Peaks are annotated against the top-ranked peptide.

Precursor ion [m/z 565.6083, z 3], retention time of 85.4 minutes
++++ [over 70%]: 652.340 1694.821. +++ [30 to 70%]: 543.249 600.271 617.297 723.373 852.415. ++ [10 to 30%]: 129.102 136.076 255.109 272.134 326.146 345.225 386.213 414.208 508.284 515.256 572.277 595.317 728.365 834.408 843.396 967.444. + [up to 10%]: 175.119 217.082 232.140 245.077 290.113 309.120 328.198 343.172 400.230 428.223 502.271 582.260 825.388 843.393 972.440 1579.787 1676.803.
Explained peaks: y6 (652.34); y7 (723.37); b5 (543.25); b6 (600.27); y8 (852.42); y9 (967.44); b2-NH3 (255.11); y5 (595.32); b7 (728.37); y4 (508.28); b8 (843.40); b4 (414.21); a5 (515.26); b3-NH3 (326.15); b2 (272.13); immonium Y (136.08); a6 (572.28); y3 (345.23); a4 (386.21); y8-H2O (834.41); int. DE (245.08); b8-H2O (825.39); y2 (232.14); y3-NH3 (328.20); int. RAAE (428.22); b9 (972.44); y15 (1579.79); b6-H2O (582.26); int. DE-CO (217.08); y1 (175.12); b3 (343.17)
First choice: DRAAEGKDEAGSYLGR
Estimated probability: 99%
Mods: none
Monoisotopic mass: 1693.8020 Da
Intensity explained: 73%
Backbone bonds with an ion: 15 of 15
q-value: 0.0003
Precursor neutral mass: 1693.803 Da

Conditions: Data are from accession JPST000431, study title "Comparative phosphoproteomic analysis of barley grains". Recorded for this sample: organism: Hordeum vulgare; material: seed embryo; extract: phosphopeptide enrichment (HAMMOC). The proteins underwent trypsin digestion. The experiment used TripleTOF 5600 as its mass spectrometer.